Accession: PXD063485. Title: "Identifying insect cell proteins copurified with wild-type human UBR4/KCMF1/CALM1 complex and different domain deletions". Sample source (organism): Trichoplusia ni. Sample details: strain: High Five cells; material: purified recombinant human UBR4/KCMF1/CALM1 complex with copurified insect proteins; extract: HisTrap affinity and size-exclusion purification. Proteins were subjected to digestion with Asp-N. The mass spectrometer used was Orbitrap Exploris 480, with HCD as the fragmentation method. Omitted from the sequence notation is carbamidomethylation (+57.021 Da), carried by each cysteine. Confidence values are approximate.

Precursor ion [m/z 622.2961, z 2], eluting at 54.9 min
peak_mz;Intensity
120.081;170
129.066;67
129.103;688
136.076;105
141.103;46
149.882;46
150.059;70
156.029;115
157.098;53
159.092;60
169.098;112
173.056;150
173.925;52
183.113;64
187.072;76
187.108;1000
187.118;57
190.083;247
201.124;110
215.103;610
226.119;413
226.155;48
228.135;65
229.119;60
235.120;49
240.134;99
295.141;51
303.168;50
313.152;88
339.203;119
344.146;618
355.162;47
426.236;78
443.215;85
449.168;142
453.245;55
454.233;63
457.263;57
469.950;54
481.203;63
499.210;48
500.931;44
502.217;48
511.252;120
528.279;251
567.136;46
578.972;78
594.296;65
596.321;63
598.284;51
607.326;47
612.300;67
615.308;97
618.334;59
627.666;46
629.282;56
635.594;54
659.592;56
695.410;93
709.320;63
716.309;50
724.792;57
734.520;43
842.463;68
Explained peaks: y2 +NG 190.083, y3 +L 303.168, y5 +PQ 528.279, y6 +S 615.308, b2 +DV 215.103, b3 +E 344.146, b4 +V 443.215, b6 +GE 629.282, b7 +S 716.309, y2-NH3 173.056, y5-NH3 511.252, y6-NH3 598.284, a2 187.108, internal VG-CO 129.103, internal VG 157.098, internal GE 187.072, internal VE-CO 201.124, internal PQ 226.119, internal LN 228.135, internal VE 229.119, internal SPQ-H2O 295.141, internal SPQ 313.152, internal PQL 339.203, internal SPQL 426.236, internal PQLN 453.245
ID: DVEVGESPQLNG
Match confidence: 0.99
Formula: C51H82N14O22
Measured neutral mass: 1242.578 Da